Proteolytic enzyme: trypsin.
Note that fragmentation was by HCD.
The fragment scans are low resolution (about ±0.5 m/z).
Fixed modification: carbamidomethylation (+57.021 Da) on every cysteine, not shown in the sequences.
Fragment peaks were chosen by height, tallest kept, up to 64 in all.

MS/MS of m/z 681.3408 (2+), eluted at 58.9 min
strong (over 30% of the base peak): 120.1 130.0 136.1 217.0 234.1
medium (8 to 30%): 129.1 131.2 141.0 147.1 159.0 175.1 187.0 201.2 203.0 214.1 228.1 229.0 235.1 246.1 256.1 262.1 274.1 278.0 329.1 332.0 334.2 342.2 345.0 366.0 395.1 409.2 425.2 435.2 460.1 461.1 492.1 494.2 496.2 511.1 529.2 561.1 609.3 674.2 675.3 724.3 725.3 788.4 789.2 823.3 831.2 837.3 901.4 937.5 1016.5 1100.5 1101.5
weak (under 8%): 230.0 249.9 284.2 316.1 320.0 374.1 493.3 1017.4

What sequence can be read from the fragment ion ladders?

The precursor m/z of 681.3408 at charge 2+ translates to a neutral mass of 1360.667 Da.

y-ion series, C-terminus onward, starting at 19.018 (water plus a proton):
y1 147.1: +128.1 = K/Q
y2 246.1: +99.0 = V
y3 409.2: +163.1 = Y
y4 496.2: +87.0 = S
y5 609.3: +113.1 = L/I
y6 724.3: +115.0 = D
y7 823.3: +99.0 = V
y8 937.5: +114.2 = N
y9 1100.5: +163.0 = Y
Taking the last y ion from MH+ leaves 261.2 = perhaps C(+57.02) + T, or F + N, or M(+15.99) + N (order unknown)

Beginning at a proton (1.007), read the b ions from the N-terminus:
b2 262.1: +261.1 = perhaps C(+57.02) + T, or F + N, or M(+15.99) + N (order unknown)
b3 425.2: +163.1 = Y

What the steps support is <261.1>YNVDLSYV(K/Q); they leave the rest open. Any L could be I.

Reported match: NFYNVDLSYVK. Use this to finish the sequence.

- NF: calculated 261.111, observed 261.1
Total: 1360.666 Da calculated, 1360.667 Da from the precursor.

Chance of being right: 99%
Assigned peaks: 147.1 = y1+ | 246.1 = y2+ | 409.2 = y3+ | 496.2 = y4+ | 609.3 = y5+ | 724.3 = y6+ | 823.3 = y7+ | 937.5 = y8+ | 1100.5 = y9+ | 262.1 = b2+ | 425.2 = b3+ | 129.1 = y1-H2O+ | 130.0 = y1-NH3+ | 228.1 = y2-H2O+ | 234.1 = a2+ | 511.1 = a4+ | 120.1 = imm. F | 136.1 = imm. Y | 725.3 = y6+ isotope | 1101.5 = y9+ isotope